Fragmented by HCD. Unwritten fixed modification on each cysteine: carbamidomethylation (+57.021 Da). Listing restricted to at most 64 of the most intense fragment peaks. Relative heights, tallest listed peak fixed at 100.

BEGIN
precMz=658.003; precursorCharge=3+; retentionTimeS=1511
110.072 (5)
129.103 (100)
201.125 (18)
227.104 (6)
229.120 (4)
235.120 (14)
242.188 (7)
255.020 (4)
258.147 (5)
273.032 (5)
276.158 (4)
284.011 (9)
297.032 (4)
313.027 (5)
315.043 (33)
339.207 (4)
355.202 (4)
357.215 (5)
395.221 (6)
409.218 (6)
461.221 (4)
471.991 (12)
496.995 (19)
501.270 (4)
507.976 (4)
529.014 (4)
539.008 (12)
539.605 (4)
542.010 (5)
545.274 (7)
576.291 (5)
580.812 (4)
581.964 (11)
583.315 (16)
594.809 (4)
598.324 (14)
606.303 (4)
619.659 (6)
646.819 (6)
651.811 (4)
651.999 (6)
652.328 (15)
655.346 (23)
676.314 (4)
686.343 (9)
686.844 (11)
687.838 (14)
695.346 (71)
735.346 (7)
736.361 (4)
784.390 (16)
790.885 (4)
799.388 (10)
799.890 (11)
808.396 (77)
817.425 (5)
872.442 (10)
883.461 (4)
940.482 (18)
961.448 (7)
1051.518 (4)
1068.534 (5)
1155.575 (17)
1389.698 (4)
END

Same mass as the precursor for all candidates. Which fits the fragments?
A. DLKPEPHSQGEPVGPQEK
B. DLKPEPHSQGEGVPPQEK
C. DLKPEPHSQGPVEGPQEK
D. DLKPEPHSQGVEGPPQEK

Option D, DLKPEPHSQGVEGPPQEK. Compare the matched b and y ions: 18 for A, 20 for B, 18 for C and 23 for D.

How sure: firm
Identified fragments: {"imm. H": 110.072, "y(1)-H2O": 129.103, "a(2)": 201.125, "int PE": 227.104, "b(2)": 229.120, "int PH": 235.120, "int LK": 242.188, "y(2)-H2O": 258.147, "y(2)": 276.158, "b(3)-H2O": 339.207, "int KPE": 355.202, "b(3)": 357.215, "b(7)^2": 409.218, "int PEPH": 461.221, "y(4)": 501.270, "b(10)^2": 545.274, "y(16)^3": 581.964, "b(5)": 583.315, "b(11)^2": 594.809, "y(5)": 598.324, "int PHSQGV": 606.303, "y(17)^3": 619.659, "y(12)^2": 646.819, "prec-H2O^3": 651.999, "prec-NH3^3": 652.328, "y(6)": 655.346, "int PEPHSQ": 676.314, "y(13)-H2O^2": 686.343, "y(13)-H2O^2 13C": 686.844, "b(13)^2": 687.838, "y(13)^2": 695.346, "b(14)^2": 736.361, "y(7)": 784.390, "y(15)-H2O^2": 799.388, "y(15)-NH3^2": 799.890, "y(15)^2": 808.396, "b(7)": 817.425, "y(16)^2": 872.442, "y(8)": 883.461, "y(9)": 940.482, "y(10)-NH3": 1051.518, "y(10)": 1068.534, "y(11)": 1155.575, "y(13)": 1389.698}